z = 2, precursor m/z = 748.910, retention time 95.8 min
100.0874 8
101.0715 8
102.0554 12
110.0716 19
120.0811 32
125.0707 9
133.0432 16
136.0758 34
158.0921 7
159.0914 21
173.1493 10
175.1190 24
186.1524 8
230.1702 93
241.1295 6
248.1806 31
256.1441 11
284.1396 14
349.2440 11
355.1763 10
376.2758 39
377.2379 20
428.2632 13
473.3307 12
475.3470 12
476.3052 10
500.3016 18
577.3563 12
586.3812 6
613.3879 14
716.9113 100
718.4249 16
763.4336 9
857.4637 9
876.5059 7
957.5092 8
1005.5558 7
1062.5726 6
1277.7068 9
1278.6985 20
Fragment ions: 175.1190 = y1; 377.2379 = b1; 476.3052 = b2; 577.3563 = b3; 763.4336 = b4; 876.5059 = b5; 1005.5558 = b6; 1062.5726 = b7; 158.0921 = y1-NH3; 428.2632 = y4-CH4SO; 957.5092 = y8-CH4SO; 349.2440 = a1; 716.9113 = prec-CH4SO^2+; 102.0554 = imm(E); 120.0811 = imm(F); 159.0914 = imm(W); 230.1702 = intact tag
Sequences that fit:
1) [TMT6plex]-FVTWIEGIM[Oxidation]R: 0.99
Calculated mass: 1495.8060 Da | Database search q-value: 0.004 | Organism: Canis lupus | Neutral mass: 1495.805 Da | Order taken from the database: I8-M9

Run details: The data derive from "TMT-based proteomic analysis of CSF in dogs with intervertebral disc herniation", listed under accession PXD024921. The sample was taken from Canis lupus familiaris. The study profiles cerebrospinal fluid proteins in dogs with intervertebral disc herniation and in healthy control dogs, to find disease-related proteins and pathways. Nine affected and six healthy dogs were labelled with TMT 10-plex across two multiplexed experiments, each including a pooled internal standard. Metabolomics was done separately. Sample details: material: cerebrospinal fluid; multiplexed groups: intervertebral disc herniation and healthy control, with pooled internal standard. Proteolytic enzyme: trypsin. Which instrument? Q Exactive Plus.